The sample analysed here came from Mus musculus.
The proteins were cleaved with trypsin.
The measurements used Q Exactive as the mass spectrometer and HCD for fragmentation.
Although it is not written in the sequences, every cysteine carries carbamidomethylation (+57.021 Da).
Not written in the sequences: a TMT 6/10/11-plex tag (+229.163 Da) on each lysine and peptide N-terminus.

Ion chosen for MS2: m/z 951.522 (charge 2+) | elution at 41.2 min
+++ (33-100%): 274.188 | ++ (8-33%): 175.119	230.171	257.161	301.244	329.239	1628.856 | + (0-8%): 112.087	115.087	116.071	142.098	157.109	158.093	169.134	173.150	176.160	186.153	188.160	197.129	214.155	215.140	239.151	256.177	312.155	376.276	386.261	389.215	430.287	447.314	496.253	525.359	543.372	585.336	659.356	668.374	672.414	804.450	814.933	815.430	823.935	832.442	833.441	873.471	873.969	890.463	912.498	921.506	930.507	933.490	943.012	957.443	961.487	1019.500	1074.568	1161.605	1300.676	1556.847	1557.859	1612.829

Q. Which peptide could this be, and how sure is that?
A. VTLECELSRPVDVR (99%)

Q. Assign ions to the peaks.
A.
112.09,immonium R-NH3
157.11,y1-H2O+
158.09,y1-NH3+
169.13,int PV-CO
175.12,y1+
197.13,int PV
215.14,int TL
230.17,cleaved tag
256.18,y2-H2O+
257.16,y2-NH3+
274.19,y2+
301.24,a1+
312.16,int PVD
329.24,b1+
389.22,y3+
430.29,b2+
525.36,b3-H2O+
543.37,b3+
585.34,y5+
659.36,b9++
672.41,b4+
804.45,a5+
814.93,b12++
815.43,b12++ iso1
832.44,b5+
933.49,a6+
943.01,parent-NH3++
961.49,b6+
1074.57,b7+
1161.61,b8+
1300.68,b9-NH3+
1628.86,b12+

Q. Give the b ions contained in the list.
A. b1, b2, b3, b4, b5, b6, b7, b8, b9 and b12.

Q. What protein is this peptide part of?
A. Obscurin (Obscn, A2AAJ9), residues 2616 to 2629.

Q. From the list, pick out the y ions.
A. y1, y2, y3 and y5.

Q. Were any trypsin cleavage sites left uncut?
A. Zero missed sites.